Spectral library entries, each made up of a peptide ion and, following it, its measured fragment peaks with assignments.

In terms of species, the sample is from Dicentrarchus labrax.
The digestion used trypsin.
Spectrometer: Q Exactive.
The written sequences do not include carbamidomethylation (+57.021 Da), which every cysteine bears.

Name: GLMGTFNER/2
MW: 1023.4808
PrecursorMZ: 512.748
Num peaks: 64
72.081 18
74.061 9 immonium T
84.045 6 immonium E-H2O
84.081 8
86.097 100 immonium L/I
87.056 4 immonium N
101.071 4
102.055 3 immonium E
104.053 85 immonium M
110.072 10
112.087 3 immonium R-NH3
115.087 2
120.081 17 immonium F
129.102 9
130.086 2
131.082 2 internal-GT-CO
136.076 6
143.118 93 a2+
147.112 7
157.134 23
159.077 4 internal-GT
161.075 2 internal-MG-CO
169.133 7
171.113 30 b2+
173.128 5
175.119 22 y1+
185.092 2
185.128 6
189.069 5 internal-MG
197.129 3
199.108 3
201.123 2
209.103 2
228.134 3
239.113 3
249.625 4
257.131 5
262.118 2 internal-FN
271.176 3
287.135 2 y2-NH3+
304.161 4 y2+
313.223 3
324.657 2 y5-H2O++
353.170 4 y6-H2O++
359.174 3 b4+
361.180 3
401.177 3 y3-NH3+
413.755 3
418.203 8 y3+
418.689 2 y7-H2O++
428.261 4
498.242 4
527.330 2
565.272 15 y4+
569.279 6
666.318 10 y5+
682.363 3
685.398 6
705.332 9 y6-H2O+
723.341 57 y6+
787.082 3
795.440 3
836.375 2 y7-H2O+
854.381 12 y7+
Reliability: very strong

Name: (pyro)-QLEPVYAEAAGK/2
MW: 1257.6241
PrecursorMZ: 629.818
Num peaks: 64
87.056 8
102.055 41 immonium E
104.053 16
110.072 13
120.081 20
129.102 48 y1-H2O+
130.086 15 y1-NH3+
136.076 26 immonium Y
147.113 24 y1+
157.097 6
169.133 97
173.128 69
175.119 12
183.149 16
186.124 14 y2-H2O+
189.087 9
197.128 69 a2+
199.071 11
201.123 43
204.134 43 y2+
209.092 8
211.144 10
214.119 9
216.098 8
225.123 16 b2+
226.118 18
227.102 22
228.134 6
244.166 19
268.093 11
272.124 7 internal-AEA
275.171 22 y3+
286.103 10
317.219 13
339.203 10
346.208 23 y4+
354.166 7 b3+
360.192 7 internal-PVY
364.150 7 internal-YAE
369.211 10
395.229 10
423.758 13
435.187 6 internal-YAEA
451.218 14 b4+
453.241 23 y9++
468.280 9
475.251 13 y5+
508.313 6
522.292 7 a5+
546.288 39 y6+
550.286 7 b5+
560.272 7 internal-PVYAE
597.323 26
621.396 7
709.351 100 y7+
728.362 13
759.826 7
801.410 17
808.422 16 y8+
840.433 8
846.508 29
905.471 23 y9+
942.459 8
960.548 13
Reliability: very strong

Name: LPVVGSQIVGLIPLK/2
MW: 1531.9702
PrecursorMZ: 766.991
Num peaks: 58
110.071 13
110.679 6
117.973 6
118.463 6
120.081 30
125.811 6
129.102 16 y1-H2O+
130.086 9 y1-NH3+
132.081 6
136.076 11
147.113 23 y1+
169.134 44 internal-PV-CO
170.060 6
175.118 6
183.149 55 a2+
197.128 33 internal-PV
199.180 8
211.144 75 b2+
216.098 10 internal-SQ
227.140 6
227.850 6
254.859 6
260.197 16 y2+
287.476 6
296.196 27 internal-PVV
310.212 27 b3+
330.181 15
336.081 6
353.218 9 internal-PVVG
357.249 100 y3+
372.317 6
381.285 12 a4+
409.281 7 b4+
424.398 9
445.178 6
470.333 16 y4+
480.946 7
507.844 6
579.438 8
637.368 11
640.436 21 y6+
655.374 16
656.685 7
663.381 9 b7-H2O+
682.397 8
739.508 16 y7+
852.589 10 y8+
950.559 13 b10+
961.146 7
1059.478 8
1063.641 8 b11+
1067.677 12 y10+
1124.703 37 y11+
1223.767 25 y12+
1322.837 10 y13+
1323.838 11 y13+ M+1
1429.537 8
1498.733 7
Reliability: very strong

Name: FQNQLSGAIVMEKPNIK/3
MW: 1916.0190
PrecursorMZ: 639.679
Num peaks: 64
132.077 22
133.043 13
136.076 30
147.113 22 y1+
157.133 11
159.091 12
165.102 98
175.119 16
183.113 10
185.165 18 internal-IV-CO
200.139 12
209.055 10
212.103 20 internal-PN
213.159 14 internal-IV
214.154 10 internal-QL-CO
216.098 22 internal-SGA
225.099 12
226.082 34
231.115 9 internal-VM
240.134 21 internal-EK-H2O
242.081 14
242.150 22 internal-QL
243.109 68 internal-QN
253.093 11
258.123 22 b2-H2O+
258.145 10 internal-EK
259.107 40 b2-NH3+
260.197 15 y2+
276.134 46 b2+
301.187 11
303.682 8
325.187 17 internal-PNI
329.181 24 internal-QLS
354.141 17
356.192 20 internal-NQL
374.240 14 y3+
390.177 12 b3+
428.248 14
442.728 8
465.249 8
471.292 100 y4+
479.771 12 y8++
518.236 9 b4+
537.227 11
554.255 13
571.280 10
599.387 40 y5+
643.862 15 y12++
644.359 19 y12++ M+1
700.403 14 y13++
728.427 36 y6+
812.433 9
820.419 10 b15-H2O++
821.433 12
846.402 10 b8+
859.471 68 y7+
943.471 10
958.540 77 y8+
1071.622 21 y9+
1199.678 19 y11+
1286.714 29 y12+
1288.711 18
1399.794 21 y13+
1828.510 9
Reliability: very strong

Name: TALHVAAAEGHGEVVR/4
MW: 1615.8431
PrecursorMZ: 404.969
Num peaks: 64
115.087 28 internal-AA-CO
120.081 12
127.087 12
129.103 42
130.086 11
133.043 8
136.076 22
143.082 23 internal-AA
143.118 13 internal-VA-CO
145.097 71 a2+
147.113 19
157.134 20
158.093 9 y1-NH3+
166.061 17
167.093 16 internal-GH-CO
171.113 21 internal-VA
173.092 21 b2+
173.129 13
175.119 60 y1+
183.150 8
195.088 15 internal-GH
199.108 8
201.124 10
209.140 32 internal-HV-CO
223.155 14 internal-LH-CO
227.103 19
234.124 20
237.135 29 internal-HV
242.150 12 internal-VAA
251.150 40 internal-LH
294.181 23
303.214 12
304.177 13
308.171 8 internal-HVA
322.188 39 internal-ALH
322.204 8
348.694 28 y6++
350.219 12 internal-LHV
359.686 15
373.256 18 y3+
377.204 14 y7++
400.198 12
401.215 26
421.256 10 internal-ALHV
423.236 14 b4+
441.726 11 y8++
444.563 13 y13+++
448.277 9
472.252 20
477.245 17 y9++
512.763 14 y10++
520.277 24
548.281 15 y11++
548.783 17 y11++ M+1
559.320 100 y5+
597.816 9 y12++
598.316 10 y12++ M+1
628.331 10
696.379 20 y6+
741.412 10
753.401 43 y7+
882.445 24 y8+
953.478 15 y9+
1024.515 15 y10+
Reliability: very strong